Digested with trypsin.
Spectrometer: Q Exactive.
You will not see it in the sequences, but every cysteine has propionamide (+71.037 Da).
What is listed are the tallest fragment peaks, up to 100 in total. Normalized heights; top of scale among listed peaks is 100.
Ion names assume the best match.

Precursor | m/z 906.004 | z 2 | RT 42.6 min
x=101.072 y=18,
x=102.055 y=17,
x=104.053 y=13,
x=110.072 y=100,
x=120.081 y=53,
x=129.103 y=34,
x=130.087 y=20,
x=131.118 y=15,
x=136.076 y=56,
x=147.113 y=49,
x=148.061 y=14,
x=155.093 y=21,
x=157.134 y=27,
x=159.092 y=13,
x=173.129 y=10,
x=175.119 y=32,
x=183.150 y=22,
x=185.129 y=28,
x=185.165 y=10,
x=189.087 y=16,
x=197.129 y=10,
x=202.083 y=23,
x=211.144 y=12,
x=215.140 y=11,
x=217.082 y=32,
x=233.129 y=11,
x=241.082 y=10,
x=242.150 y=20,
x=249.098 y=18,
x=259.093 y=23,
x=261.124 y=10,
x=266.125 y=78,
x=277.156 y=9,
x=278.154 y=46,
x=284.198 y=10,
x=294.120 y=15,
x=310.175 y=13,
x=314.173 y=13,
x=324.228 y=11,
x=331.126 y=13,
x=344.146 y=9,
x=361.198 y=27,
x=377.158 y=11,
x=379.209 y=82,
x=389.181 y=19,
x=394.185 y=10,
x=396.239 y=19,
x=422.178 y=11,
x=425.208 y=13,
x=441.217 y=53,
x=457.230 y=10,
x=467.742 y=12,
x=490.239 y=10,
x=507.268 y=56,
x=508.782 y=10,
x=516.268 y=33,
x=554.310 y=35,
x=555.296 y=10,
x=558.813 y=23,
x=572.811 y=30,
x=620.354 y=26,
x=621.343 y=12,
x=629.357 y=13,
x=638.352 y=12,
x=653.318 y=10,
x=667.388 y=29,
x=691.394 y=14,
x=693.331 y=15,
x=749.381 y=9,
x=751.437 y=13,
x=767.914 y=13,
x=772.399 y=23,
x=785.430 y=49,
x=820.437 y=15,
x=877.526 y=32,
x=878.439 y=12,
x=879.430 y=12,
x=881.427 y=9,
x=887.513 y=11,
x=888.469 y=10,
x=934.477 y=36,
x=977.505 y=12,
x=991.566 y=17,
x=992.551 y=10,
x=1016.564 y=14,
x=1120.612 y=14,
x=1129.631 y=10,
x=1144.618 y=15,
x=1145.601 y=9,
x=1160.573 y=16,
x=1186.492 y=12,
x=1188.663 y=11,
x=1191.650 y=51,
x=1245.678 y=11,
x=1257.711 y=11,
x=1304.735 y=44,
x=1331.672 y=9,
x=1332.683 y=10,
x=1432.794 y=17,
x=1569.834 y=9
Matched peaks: [(147.113, "y1 +K"), (278.154, "y2 +M"), (441.217, "y3 +Y"), (554.310, "y4 +L"), (667.388, "y5 +L"), (877.526, "y7 +PI"), (991.566, "y8 +N"), (1120.612, "y9 +E"), (1191.650, "y10 +A"), (1304.735, "y11 +I"), (1432.794, "y12 +Q"), (1569.834, "y13 +H"), (785.430, "y13²⁺"), (242.150, "b2 +IQ"), (379.209, "b3 +H"), (507.268, "b4 +Q"), (620.354, "b5 +I"), (691.394, "b6 +A"), (820.437, "b7 +E"), (934.477, "b8 +N"), (467.742, "b8²⁺"), (516.268, "b9²⁺ +P"), (1144.618, "b10 +I"), (572.811, "b10²⁺"), (1257.711, "b11 +L"), (629.357, "b11²⁺"), (129.103, "y1-H2O"), (130.087, "y1-NH3"), (261.124, "y2-NH3"), (361.198, "b3-H2O"), (490.239, "b4-NH3"), (157.134, "internal IA-CO"), (183.150, "internal PI-CO"), (185.129, "internal IA"), (211.144, "internal PI"), (266.125, "internal QH"), (277.156, "internal LY"), (314.173, "internal IAE"), (324.228, "internal PIL"), (394.185, "internal QHQ"), (101.072, "immonium Q"), (102.055, "immonium E"), (104.053, "immonium M"), (110.072, "immonium H"), (136.076, "immonium Y")]
Candidate sequences:
1. IQHQIAENPILLYMK - confident
Mods: none | Theoretical neutral mass: 1809.9811 Da | Backbone bonds with an ion: 13 of 14 | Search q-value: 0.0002 | Residues the ladder does not order: I1-Q2